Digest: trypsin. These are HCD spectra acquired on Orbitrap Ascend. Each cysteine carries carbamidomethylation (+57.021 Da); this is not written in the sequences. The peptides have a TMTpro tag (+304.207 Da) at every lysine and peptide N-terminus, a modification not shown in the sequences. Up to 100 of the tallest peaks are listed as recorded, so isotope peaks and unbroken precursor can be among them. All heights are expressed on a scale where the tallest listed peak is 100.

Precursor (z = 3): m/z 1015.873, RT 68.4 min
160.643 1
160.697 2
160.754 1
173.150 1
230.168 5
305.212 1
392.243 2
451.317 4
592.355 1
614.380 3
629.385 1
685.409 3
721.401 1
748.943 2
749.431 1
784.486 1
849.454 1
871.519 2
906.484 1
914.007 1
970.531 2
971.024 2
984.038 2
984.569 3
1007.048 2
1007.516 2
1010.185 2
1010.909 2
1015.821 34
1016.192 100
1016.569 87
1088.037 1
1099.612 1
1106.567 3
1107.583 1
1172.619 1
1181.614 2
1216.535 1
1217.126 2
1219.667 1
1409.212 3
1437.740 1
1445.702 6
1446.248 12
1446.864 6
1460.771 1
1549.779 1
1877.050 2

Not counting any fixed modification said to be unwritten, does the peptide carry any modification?
No, nothing to report.

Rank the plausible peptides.
SVTEQGAELSNEERNLLSVAYK, probability 0.99

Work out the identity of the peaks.
305.212 whole tag; 392.243 b1; 451.317 y1; 592.355 b3; 614.380 y2; 685.409 y3; 721.401 b4; 748.943 y10++; 784.486 y4; 849.454 b5; 871.519 y5; 906.484 b6; 914.007 y13++; 970.531 y14++; 971.024 y14++ iso1; 1010.185 p-NH3+++; 1106.567 b8; 1172.619 b19-NH3++; 1219.667 b9; 1549.779 b12

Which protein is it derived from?
14-3-3 protein zeta/delta (YWHAZ, P63104, Homo sapiens), residues 28 to 49.